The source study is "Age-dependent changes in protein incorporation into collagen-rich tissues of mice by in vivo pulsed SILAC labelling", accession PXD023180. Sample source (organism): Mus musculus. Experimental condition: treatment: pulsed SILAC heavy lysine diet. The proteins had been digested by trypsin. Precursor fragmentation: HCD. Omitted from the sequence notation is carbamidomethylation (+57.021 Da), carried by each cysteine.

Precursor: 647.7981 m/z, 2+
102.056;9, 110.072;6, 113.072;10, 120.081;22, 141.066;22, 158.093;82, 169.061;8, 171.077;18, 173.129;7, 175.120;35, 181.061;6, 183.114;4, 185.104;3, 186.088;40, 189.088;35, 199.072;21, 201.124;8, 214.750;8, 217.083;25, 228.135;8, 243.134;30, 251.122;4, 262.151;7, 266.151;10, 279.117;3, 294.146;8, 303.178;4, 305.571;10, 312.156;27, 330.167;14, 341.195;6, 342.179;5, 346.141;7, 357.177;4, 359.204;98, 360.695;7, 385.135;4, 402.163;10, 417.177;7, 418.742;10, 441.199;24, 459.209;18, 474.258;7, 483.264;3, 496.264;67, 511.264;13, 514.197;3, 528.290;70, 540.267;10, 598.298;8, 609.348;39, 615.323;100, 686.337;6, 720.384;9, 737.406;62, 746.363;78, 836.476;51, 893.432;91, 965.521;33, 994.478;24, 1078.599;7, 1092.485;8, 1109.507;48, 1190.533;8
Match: NAN(deam)TFMSPQQR
ID confidence: 99%
PTMs: deamidation on N3
Calculated monoisotopic mass: 1293.5772 Da
Mass error: +3.4 ppm
Intensity explained: 51%
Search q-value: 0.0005
Organism: Mus musculus
Interpreted peaks:
120.081: imm F
158.093: a2
169.061: b2-NH3
175.120: y1
186.088: b2
189.088: N(deam)T-CO internal
199.072: N(deam)T-H2O internal
217.083: N(deam)T internal
251.122: FM-CO internal
279.117: FM internal
303.178: y2
385.135: b4-NH3
402.163: b4
511.264: y4-NH3
528.290: y4
598.298: y5-NH3
615.323: y5
746.363: y6
893.432: y7
994.478: y8
1092.485: y9-NH3
1109.507: y9